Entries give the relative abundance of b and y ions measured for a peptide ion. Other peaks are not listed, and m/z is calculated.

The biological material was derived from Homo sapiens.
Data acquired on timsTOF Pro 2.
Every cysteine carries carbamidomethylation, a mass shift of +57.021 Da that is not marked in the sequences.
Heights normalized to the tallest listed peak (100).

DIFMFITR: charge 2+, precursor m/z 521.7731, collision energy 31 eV
229.118 = 28 b2
276.167 = 32 y2
376.187 = 23 b3
389.251 = 19 y3
536.319 = 71 y4
667.360 = 60 y5
814.428 = 100 y6

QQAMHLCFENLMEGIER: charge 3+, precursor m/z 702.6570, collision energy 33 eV
435.191 = 74 b7^2
474.267 = 27 y4
481.242 = 40 y8^2
596.261 = 41 b5
603.310 = 23 y5
630.268 = 47 b10^2
686.810 = 42 b11^2
699.313 = 28 y11^2
709.345 = 39 b6
734.350 = 100 y6
847.434 = 31 y7
869.376 = 23 b7
889.905 = 39 y14^2
925.423 = 37 y15^2
961.477 = 46 y8
1016.444 = 20 b8
1090.520 = 38 y9
1237.588 = 18 y10
1259.530 = 4 b10
1397.619 = 9 y11
1647.762 = 4 y13

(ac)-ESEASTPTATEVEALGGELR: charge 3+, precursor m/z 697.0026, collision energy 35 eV
587.309 = 71 y11^2
772.402 = 54 y15^2
844.452 = 100 y8
943.521 = 59 y9
1017.437 = 64 b10
1072.563 = 74 y10
1146.480 = 42 b11
1245.548 = 75 b12

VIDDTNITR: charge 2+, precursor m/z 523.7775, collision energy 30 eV
328.187 = 5 b3
389.251 = 3 y3
443.214 = 5 b4
503.294 = 6 y4
544.261 = 7 b5
604.341 = 13 y5
719.368 = 16 y6
771.388 = 3 b7
834.395 = 100 y7
872.436 = 1 b8
947.479 = 37 y8

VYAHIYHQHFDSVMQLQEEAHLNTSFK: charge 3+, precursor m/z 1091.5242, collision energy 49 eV
381.213 = 50 y3
471.235 = 59 b4
584.319 = 48 b5
596.304 = 29 y5
706.331 = 89 b11^2
709.388 = 63 y6
747.382 = 38 b6
749.847 = 67 b12^2
799.381 = 100 b13^2
846.447 = 63 y7
917.484 = 89 y8
988.973 = 7 y17^2
1046.526 = 48 y9
1049.502 = 92 b17^2
1175.569 = 21 y10
1195.066 = 86 y20^2
1303.628 = 35 y11
1339.134 = 51 b22^2
1345.127 = 48 y22^2
1490.196 = 38 b25^2
1544.770 = 32 y13

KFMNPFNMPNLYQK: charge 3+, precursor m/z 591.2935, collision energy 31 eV
275.171 = 18 y2
276.163 = 9 y4^2
276.171 = 11 b2
309.657 = 24 b5^2
381.711 = 37 y6^2
383.191 = 14 b6^2
407.211 = 10 b3
438.235 = 19 y3
440.213 = 9 b7^2
447.231 = 18 y7^2
504.253 = 2 y8^2
505.733 = 15 b8^2
521.254 = 20 b4
551.319 = 57 y4
611.281 = 10 b10^2
618.307 = 58 b5
626.313 = 16 y10^2
665.362 = 48 y5
667.823 = 14 b11^2
683.335 = 10 y11^2
748.855 = 2 y12^2
749.354 = 21 b12^2
762.414 = 100 y6
765.375 = 13 b6
822.389 = 8 y13^2
879.418 = 17 b7
893.455 = 42 y7
1007.498 = 48 y8
1010.459 = 30 b8
1107.511 = 4 b9
1154.566 = 17 y9
1221.554 = 7 b10
1334.638 = 13 b11